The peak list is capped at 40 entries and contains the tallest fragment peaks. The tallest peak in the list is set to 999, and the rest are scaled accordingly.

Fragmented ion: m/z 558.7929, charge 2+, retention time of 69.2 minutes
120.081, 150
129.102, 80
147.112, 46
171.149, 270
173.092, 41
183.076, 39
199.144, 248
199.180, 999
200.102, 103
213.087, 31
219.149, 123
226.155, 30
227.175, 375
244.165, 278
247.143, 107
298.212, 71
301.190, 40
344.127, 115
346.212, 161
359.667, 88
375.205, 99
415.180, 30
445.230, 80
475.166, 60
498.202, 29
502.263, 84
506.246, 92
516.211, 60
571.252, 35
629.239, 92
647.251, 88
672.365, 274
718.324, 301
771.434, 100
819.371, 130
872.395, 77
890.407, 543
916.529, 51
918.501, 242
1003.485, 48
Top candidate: LIATPDMMPK (high)
Molecular formula: C49H85N11O14S2; Calculated monoisotopic mass: 1115.5719 Da; Mass error: -0.6 ppm; Bond coverage: 8 of 9; Precursor neutral mass: 1115.571 Da
Annotation:
- 147.112: y1
- 244.165: y2
- 375.205: y3
- 506.246: y4
- 718.324: y6
- 359.667: y6++
- 819.371: y7
- 890.407: y8
- 1003.485: y9
- 227.175: b2
- 298.212: b3
- 129.102: y1-H2O
- 226.155: y2-H2O
- 872.395: y8-H2O
- 199.180: a2
- 173.092: int. AT
- 213.087: int. PD
- 344.127: int. PDM
- 475.166: int. PDMM
Likely also present: VVFVLGGPGSGK, charge 2, m/z 558.82; its peaks: b2 199.144, b3 346.212, y6 502.263, y8 672.365, y9 771.434, y10 918.501

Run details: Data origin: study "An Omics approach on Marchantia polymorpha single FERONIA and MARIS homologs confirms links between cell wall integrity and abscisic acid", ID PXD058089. Organism of origin: Marchantia polymorpha. Sample details: run type: fraction series; material: thallus with rhizoids; pooled conditions: Tak-1, Tak-2, Mpfer-1, Mpmri-1; extract: strong cation exchange fractionation; fraction: SCX fraction 6. Proteolytic enzyme: trypsin. Spectra from Q Exactive Plus, fragmentation method HCD.